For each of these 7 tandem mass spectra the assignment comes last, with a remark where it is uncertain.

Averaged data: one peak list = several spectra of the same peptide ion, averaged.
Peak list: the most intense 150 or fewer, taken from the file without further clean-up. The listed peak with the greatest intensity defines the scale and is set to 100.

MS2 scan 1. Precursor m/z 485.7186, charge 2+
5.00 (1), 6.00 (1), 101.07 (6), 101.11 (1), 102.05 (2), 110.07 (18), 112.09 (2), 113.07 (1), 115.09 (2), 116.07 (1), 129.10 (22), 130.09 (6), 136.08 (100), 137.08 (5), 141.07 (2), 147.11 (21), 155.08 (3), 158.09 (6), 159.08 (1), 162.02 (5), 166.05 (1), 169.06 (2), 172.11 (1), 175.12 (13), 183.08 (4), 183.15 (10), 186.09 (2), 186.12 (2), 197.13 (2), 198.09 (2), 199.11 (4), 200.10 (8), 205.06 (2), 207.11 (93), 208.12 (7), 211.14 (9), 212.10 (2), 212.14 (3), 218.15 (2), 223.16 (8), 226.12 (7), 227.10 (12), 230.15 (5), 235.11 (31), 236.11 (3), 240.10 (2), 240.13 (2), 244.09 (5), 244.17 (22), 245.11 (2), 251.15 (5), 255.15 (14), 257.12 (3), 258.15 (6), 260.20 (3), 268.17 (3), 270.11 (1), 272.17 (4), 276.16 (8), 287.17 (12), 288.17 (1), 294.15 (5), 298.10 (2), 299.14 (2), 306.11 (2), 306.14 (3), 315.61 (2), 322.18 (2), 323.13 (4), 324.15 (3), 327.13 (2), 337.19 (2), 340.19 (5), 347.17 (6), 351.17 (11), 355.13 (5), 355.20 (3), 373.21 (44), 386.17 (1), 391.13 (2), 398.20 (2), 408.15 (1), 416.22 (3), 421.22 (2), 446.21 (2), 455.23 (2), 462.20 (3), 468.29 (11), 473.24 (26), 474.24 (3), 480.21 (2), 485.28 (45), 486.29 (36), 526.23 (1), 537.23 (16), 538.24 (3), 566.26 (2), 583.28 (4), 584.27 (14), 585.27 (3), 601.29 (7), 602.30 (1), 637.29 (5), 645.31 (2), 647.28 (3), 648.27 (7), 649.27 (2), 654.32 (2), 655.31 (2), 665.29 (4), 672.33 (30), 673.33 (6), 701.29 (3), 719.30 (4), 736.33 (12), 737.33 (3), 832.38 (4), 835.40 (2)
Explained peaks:
ion	m/z
imm(Q)	101.07
imm(K)	101.11
imm(E)	102.05
y1-H2O+	129.10
y1-NH3+	130.09
imm(Y)	136.08
imm(Y) isotope	137.08
y1+	147.11
internal QG-CO	158.09
internal AQ-CO	172.11
internal QG	186.09
internal AQ	200.10
internal GM(+15.99)	205.06
a2+	207.11
a2+ isotope	208.12
y2-CH4SO+	230.15
b2+	235.11
b2+ isotope	236.11
internal GEG	244.09
internal AQG	257.12
y3-CH4SO+	287.17
y3-CH4SO+ isotope	288.17
y2+	294.15
b3+	306.14
y6-H2O++	324.15
y3+	351.17
internal AQGE	386.17
internal GEGM(+15.99)	391.13
y4-CH4SO+	416.22
y4-H2O+	462.20
y5-CH4SO+	473.24
y5-CH4SO+ isotope	474.24
y4+	480.21
y5+	537.23
y5+ isotope	538.24
y6-CH4SO+	601.29
y6-CH4SO+ isotope	602.30
y6-H2O+	647.28
y6-NH3+	648.27
y6-NH3+ isotope	649.27
y6+	665.29
y7-CH4SO+	672.33
y7-CH4SO+ isotope	673.33
y7-NH3+	719.30
y7+	736.33
y7+ isotope	737.33
y8-CH4SO+	835.40
Candidate: AYAQGEGM(+15.99)K (almost certain, 99%)
Protein's organism: Escherichia coli

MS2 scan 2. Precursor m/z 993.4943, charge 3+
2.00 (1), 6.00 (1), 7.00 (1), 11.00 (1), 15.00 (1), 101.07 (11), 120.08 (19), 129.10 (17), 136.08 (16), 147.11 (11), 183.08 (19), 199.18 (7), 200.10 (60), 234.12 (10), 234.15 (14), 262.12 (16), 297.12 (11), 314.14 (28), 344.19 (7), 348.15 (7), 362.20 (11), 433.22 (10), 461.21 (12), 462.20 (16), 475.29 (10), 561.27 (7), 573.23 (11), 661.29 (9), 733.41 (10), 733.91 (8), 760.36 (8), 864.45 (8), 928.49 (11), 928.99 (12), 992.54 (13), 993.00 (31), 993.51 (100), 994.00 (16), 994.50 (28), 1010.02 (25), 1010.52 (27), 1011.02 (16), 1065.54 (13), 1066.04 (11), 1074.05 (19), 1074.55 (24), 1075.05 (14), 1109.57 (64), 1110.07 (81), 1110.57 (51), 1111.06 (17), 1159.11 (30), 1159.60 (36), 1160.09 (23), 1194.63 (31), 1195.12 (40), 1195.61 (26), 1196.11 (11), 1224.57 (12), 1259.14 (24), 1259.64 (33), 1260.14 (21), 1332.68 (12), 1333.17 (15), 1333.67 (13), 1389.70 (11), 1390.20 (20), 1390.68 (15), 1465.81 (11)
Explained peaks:
ion	m/z
imm(Q)	101.07
imm(F)	120.08
y1-H2O+	129.10
imm(Y)	136.08
y1+	147.11
b2-NH3+	183.08
b2+	200.10
y2+	234.15
b3-H2O+	297.12
y3-H2O+	344.19
internal FEA	348.15
y3+	362.20
b4+	462.20
y4+	475.29
b5-H2O+	573.23
y13++	733.41
y13++ isotope	733.91
y15++	864.45
y16++	928.49
y16++ isotope	928.99
precursor+++	993.51
y17++	1010.02
y17++ isotope	1010.52
y17++ 2nd isotope	1011.02
y18-NH3++	1065.54
y18-NH3++ isotope	1066.04
y18++	1074.05
y18++ isotope	1074.55
y18++ 2nd isotope	1075.05
y19++	1109.57
y19++ isotope	1110.07
y19++ 2nd isotope	1110.57
y19++ 3rd isotope	1111.06
y20++	1159.11
y20++ isotope	1159.60
y20++ 2nd isotope	1160.09
y21++	1194.63
y21++ isotope	1195.12
y21++ 2nd isotope	1195.61
y21++ 3rd isotope	1196.11
y22++	1259.14
y22++ isotope	1259.64
y22++ 2nd isotope	1260.14
y23++	1332.68
y23++ isotope	1333.17
y23++ 2nd isotope	1333.67
y13+	1465.81
Candidate: AQN(+0.98)FEAVAQYQFDFGLRPSVAYLQSK (almost certain, 99%)
Protein's organism: Escherichia coli

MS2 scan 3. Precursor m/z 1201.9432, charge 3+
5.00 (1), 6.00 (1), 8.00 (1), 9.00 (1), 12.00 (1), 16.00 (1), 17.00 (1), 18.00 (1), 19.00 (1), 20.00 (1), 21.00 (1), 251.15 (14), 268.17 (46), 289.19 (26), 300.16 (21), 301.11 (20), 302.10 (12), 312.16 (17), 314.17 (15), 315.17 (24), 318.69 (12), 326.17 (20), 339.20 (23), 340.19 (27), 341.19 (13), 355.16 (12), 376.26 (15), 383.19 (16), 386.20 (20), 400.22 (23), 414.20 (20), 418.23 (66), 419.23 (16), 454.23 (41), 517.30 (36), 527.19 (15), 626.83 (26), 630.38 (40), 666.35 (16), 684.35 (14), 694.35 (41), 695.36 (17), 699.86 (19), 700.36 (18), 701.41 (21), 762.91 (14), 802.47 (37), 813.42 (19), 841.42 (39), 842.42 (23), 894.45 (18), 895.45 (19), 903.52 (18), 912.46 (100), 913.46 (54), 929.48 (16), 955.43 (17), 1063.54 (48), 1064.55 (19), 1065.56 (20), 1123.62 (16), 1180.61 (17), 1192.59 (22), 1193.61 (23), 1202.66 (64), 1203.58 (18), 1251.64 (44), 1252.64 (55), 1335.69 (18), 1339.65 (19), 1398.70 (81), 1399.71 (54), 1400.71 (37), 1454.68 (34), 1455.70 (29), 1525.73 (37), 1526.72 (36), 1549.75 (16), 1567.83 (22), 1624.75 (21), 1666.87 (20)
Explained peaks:
ion	m/z
internal PAV	268.17
y3+	289.19
internal VEA	300.16
internal PAVA	339.20
internal PLE	340.19
internal PLE isotope	341.19
y4-H2O+	400.22
y4+	418.23
y4+ isotope	419.23
internal PAVAD	454.23
y5+	517.30
y6+	630.38
y7+	701.41
y8+	802.47
y9+	903.52
y10+	1063.54
y10+ isotope	1064.55
y10+ 2nd isotope	1065.56
y11+	1192.59
y11+ isotope	1193.61
y12+	1339.65
y13+	1454.68
y13+ isotope	1455.70
y14+	1525.73
y14+ isotope	1526.72
Candidate: ASVRLDGASLHFAPLEFPAVADFEC(+57.02)TTALVEAAK (highly likely, 90%)
Protein's organism: Escherichia coli

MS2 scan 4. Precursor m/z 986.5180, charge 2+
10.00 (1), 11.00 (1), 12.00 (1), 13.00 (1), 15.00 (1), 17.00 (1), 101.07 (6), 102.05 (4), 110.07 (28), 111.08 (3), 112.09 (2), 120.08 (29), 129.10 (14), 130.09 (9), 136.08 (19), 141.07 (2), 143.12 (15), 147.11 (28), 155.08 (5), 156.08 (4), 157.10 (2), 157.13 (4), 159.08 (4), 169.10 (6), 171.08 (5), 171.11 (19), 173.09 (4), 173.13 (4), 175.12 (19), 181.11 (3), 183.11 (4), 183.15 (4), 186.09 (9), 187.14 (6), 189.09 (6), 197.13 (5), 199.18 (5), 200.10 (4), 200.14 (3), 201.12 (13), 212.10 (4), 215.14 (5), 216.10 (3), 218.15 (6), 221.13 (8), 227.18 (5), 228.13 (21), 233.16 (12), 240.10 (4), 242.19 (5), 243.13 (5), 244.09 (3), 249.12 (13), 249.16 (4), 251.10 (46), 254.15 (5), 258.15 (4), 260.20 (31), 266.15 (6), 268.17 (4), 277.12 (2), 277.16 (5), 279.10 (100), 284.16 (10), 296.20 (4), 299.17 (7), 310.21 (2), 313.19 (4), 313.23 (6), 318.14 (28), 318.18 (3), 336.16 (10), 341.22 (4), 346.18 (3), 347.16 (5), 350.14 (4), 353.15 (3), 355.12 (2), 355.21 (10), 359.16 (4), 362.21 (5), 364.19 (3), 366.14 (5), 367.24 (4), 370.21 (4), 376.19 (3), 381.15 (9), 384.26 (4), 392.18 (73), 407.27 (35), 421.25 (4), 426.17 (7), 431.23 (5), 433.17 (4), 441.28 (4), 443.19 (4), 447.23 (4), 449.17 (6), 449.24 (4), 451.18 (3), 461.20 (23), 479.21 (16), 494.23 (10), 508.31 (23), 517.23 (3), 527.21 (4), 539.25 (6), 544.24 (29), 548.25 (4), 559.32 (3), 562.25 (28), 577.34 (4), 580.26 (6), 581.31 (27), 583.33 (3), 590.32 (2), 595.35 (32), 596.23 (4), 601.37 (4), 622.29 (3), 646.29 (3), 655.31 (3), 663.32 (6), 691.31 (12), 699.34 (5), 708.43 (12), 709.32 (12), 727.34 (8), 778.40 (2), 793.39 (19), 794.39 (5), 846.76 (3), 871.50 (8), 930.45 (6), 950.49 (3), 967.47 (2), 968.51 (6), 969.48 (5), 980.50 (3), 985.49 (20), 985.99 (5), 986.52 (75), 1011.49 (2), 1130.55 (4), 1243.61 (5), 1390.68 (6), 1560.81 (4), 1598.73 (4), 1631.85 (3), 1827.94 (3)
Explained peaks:
ion	m/z
imm(E)	102.05
imm(H)	110.07
imm(H) isotope	111.08
imm(F)	120.08
y1-H2O+	129.10
y1-NH3+	130.09
a2+	143.12
y1+	147.11
b2+	171.11
a3+	200.14
y2-NH3+	201.12
y2+	218.15
b3+	228.13
internal GLAG	299.17
a4+	313.23
internal GLF	318.18
b4+	341.22
internal HPD	350.14
y3+	355.21
y5+	581.31
y7+	793.39
y7+ isotope	794.39
y8+	930.45
precursor++	986.52
y11+	1243.61
y12+	1390.68
y14+	1560.81
Candidate: AVGLAGLFIEAHPDPEHAK (almost certain, 99%)
Protein's organism: Escherichia coli

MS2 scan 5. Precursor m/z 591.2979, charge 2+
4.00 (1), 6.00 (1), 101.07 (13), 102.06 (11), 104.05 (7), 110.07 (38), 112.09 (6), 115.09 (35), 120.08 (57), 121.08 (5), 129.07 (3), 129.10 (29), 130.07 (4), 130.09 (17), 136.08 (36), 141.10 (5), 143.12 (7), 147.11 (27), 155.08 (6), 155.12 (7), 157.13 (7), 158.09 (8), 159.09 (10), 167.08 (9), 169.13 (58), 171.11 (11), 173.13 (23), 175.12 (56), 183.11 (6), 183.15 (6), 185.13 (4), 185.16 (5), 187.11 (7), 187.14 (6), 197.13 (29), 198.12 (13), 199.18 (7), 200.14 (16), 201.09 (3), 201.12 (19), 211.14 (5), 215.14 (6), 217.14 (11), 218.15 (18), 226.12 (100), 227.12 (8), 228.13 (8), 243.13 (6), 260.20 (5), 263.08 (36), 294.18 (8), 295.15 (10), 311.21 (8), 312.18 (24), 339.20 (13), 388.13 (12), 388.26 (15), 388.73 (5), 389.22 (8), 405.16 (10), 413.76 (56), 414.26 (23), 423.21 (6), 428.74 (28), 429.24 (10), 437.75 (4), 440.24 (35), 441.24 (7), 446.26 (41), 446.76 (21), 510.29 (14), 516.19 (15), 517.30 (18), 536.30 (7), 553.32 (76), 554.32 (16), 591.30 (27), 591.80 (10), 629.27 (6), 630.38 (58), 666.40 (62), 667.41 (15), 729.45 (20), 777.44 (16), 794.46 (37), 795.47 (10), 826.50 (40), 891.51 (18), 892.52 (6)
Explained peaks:
ion	m/z
imm(Q)	101.07
imm(H)	110.07
imm(R-NH3)	112.09
imm(F)	120.08
imm(F) isotope	121.08
y1-NH3+	158.09
y1+	175.12
a2+	263.08
y2-NH3+	295.15
y2+	312.18
internal PQI	339.20
b3+	388.13
y6-NH3++	389.22
y3-NH3+	423.21
y7-NH3++	437.75
y3+	440.24
y3+ isotope	441.24
y7++	446.26
y7++ isotope	446.76
b4+	516.19
y4-NH3+	536.30
y4+	553.32
y4+ isotope	554.32
precursor++	591.30
precursor++ isotope	591.80
b5+	629.27
y5+	666.40
y5+ isotope	667.41
y6-NH3+	777.44
y6+	794.46
y6+ isotope	795.47
y7+	891.51
y7+ isotope	892.52
Candidate: C(+39.99)FPQILQHR (almost certain, 99%)
Protein's organism: Escherichia coli

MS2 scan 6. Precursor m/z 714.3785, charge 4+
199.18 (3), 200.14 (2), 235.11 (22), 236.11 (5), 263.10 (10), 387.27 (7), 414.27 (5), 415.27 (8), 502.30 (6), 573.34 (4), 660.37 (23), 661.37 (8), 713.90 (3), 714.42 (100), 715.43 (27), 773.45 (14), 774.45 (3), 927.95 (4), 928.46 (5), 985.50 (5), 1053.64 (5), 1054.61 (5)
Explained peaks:
ion	m/z
a2+	235.11
a2+ isotope	236.11
b2+	263.10
y3+	387.27
y4+	502.30
y5+	573.34
y6+	660.37
y6+ isotope	661.37
y7+	773.45
y7+ isotope	774.45
Candidate: DFVN(+0.98)SGKPVFAIC(+57.02)HGPQLLISADVIR (about even, 60%); or anything else (about even, 40%)

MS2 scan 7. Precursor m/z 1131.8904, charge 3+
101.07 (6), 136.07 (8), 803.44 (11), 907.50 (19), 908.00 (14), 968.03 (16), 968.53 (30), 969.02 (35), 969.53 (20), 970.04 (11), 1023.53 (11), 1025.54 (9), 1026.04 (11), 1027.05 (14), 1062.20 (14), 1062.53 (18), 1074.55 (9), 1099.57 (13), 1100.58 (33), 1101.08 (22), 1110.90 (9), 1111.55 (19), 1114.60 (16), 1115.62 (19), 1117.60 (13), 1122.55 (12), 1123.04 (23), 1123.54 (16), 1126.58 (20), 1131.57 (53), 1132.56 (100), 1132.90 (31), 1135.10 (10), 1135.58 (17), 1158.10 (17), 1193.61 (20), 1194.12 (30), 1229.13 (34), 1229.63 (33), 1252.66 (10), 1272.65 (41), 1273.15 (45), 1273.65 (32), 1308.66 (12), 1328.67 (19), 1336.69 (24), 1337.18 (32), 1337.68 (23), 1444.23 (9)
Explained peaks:
ion	m/z
imm(Q)	101.07
y15++	907.50
y15++ isotope	908.00
y19++	1100.58
y19++ isotope	1101.08
y20++	1158.10
y21++	1193.61
y21++ isotope	1194.12
y22++	1229.13
y22++ isotope	1229.63
y23++	1272.65
y23++ isotope	1273.15
y23++ 2nd isotope	1273.65
y24++	1336.69
y24++ isotope	1337.18
y24++ 2nd isotope	1337.68
b28-H2O++	1444.23
Candidate: ASTTM(+15.99)DVQSAADDTGLPM(+15.99)LVVRGPFNVVWQR (about even, 55%); or anything else (about even, 45%)

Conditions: The sample derives from Escherichia coli. Fragmentation used: HCD.